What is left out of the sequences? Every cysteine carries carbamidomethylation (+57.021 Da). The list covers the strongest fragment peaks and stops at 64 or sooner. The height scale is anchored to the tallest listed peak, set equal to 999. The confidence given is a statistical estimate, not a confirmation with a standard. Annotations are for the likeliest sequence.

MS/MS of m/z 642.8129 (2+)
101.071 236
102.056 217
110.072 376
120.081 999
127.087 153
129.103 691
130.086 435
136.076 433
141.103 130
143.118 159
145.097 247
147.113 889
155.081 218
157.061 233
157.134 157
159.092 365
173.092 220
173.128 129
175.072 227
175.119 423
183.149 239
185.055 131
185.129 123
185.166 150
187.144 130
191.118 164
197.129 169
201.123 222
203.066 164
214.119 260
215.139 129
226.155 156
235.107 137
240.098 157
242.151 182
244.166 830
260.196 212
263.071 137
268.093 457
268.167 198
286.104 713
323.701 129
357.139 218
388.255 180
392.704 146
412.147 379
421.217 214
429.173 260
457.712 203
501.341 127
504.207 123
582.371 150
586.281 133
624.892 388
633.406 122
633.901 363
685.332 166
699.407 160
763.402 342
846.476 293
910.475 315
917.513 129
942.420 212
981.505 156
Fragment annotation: y1 = 147.113 | y2 = 260.196 | y3 = 388.255 | y4 = 501.341 | y6 = 763.402 | y7 = 910.475 | y8 = 981.505 | b2 = 203.066 | y1-H2O = 129.103 | y1-NH3 = 130.086 | y6-CH4SO = 699.407 | y7-CH4SO = 846.476 | y8-CH4SO = 917.513 | b2-H2O = 185.055 | b3-H2O = 286.104 | b4-H2O = 357.139 | b5-H2O = 504.207 | a2 = 175.072 | immonium Q = 101.071 | immonium F = 120.081
Proposed peptide: DSTAFDM(ox)IQIK
How sure: 0.99
Mods: oxidation on M7; Precursor error: +3.5 ppm; Bond coverage: 8 of 10; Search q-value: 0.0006; Neutral mass: 1283.611 Da; Order not fixed by the main ion series: D1-S2, D6-M7

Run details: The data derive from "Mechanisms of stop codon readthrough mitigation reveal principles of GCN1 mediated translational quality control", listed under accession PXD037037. The study covers Caenorhabditis elegans and Homo sapiens. Proteolysis: trypsin. MS2 spectra: HCD, acquired on Q Exactive HF.